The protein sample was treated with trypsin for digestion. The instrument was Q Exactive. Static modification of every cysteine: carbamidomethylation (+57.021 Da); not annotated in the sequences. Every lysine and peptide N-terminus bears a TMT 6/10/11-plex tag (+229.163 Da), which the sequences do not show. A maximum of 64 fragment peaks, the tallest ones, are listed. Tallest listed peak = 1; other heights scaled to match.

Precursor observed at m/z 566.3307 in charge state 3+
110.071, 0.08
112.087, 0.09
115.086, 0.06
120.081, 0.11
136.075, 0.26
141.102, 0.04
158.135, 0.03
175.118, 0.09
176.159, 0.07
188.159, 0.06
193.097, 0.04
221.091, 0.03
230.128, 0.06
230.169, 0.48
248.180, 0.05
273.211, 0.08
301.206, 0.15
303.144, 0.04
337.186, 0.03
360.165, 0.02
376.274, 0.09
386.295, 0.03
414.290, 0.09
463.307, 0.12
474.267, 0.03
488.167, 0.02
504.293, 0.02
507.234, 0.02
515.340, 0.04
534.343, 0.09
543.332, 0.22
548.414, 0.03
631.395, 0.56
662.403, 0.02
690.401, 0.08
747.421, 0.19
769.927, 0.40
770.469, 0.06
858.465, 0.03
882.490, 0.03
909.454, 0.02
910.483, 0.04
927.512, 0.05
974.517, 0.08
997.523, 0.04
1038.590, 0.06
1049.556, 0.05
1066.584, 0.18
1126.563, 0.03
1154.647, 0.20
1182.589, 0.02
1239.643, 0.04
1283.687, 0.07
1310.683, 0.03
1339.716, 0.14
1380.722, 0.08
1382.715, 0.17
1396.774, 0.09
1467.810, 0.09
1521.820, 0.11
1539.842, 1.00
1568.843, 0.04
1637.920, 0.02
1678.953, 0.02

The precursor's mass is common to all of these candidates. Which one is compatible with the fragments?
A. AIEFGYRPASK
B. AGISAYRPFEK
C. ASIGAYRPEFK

Answer A: AIEFGYRPASK. The b and y ions that match come to 15 for A, 3 for B and 3 for C.

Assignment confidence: confident
Marked peaks: 631.40: y4; 230.17: tag ion; 136.08: Y immonium; 543.33: b3; 1154.65: y8; 747.42: b5; 1066.58: b7; 301.21: b1; 463.31: y2; 120.08: F immonium; 112.09: R-NH3 immonium; 414.29: b2; 376.27: y1; 534.34: y3; 1396.77: y10; 273.21: a1; 690.40: b4; 1283.69: y9; 1038.59: a7; 770.47: y5-NH3; 1049.56: b7-NH3; 910.48: b6; 193.10: GY-CO internal; 515.34: a3; 882.49: a6; 386.30: a2; 221.09: GY internal; 504.29: y7^2+; 662.40: a4